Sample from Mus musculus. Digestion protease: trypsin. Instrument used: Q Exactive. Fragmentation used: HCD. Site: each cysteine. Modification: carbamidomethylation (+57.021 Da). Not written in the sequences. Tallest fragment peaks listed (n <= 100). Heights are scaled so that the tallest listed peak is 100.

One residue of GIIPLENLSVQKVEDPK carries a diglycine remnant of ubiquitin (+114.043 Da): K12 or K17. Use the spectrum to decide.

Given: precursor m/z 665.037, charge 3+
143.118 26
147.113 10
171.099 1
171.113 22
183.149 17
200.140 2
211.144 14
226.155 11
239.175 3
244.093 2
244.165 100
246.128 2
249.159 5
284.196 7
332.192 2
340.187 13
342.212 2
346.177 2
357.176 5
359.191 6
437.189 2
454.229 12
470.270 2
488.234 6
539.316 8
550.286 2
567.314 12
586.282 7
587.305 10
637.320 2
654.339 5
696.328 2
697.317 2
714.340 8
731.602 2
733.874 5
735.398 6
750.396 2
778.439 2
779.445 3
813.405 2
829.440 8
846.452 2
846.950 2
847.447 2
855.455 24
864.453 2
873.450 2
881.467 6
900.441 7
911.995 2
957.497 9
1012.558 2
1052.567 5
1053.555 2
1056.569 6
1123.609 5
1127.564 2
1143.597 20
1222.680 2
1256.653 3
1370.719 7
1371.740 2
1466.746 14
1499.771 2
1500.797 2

When tested against y1 at 147.113, y2 at 244.165 and y5 at 587.305, the placement at K12 holds and the placement at K17 does not. Site: K12. Peptide: GIIPLENLSVQK[+114.0429]VEDPK.

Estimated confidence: very strong, 99%
Assignments: 143.118 -> a2; 147.113 -> y1; 171.113 -> b2; 183.149 -> IP-CO internal; 211.144 -> IP internal; 226.155 -> y2-H2O; 244.093 -> EN internal; 244.165 -> y2; 284.196 -> b3; 340.187 -> PLE internal; 342.212 -> K[+114.0429]V internal; 357.176 -> LEN internal; 359.191 -> y3; 454.229 -> PLEN internal; 470.270 -> VQK[+114.0429] internal; 488.234 -> y4; 567.314 -> PLENL internal; 586.282 -> K[+114.0429]VED internal; 587.305 -> y5; 829.440 -> y6; 846.452 -> y14-H2O^2; 846.950 -> y14-NH3^2; 847.447 -> y14-NH3^2 13C; 855.455 -> y14^2; 911.995 -> y15^2; 957.497 -> y7; 1056.569 -> y8; 1143.597 -> y9; 1370.719 -> y11; 1499.771 -> y12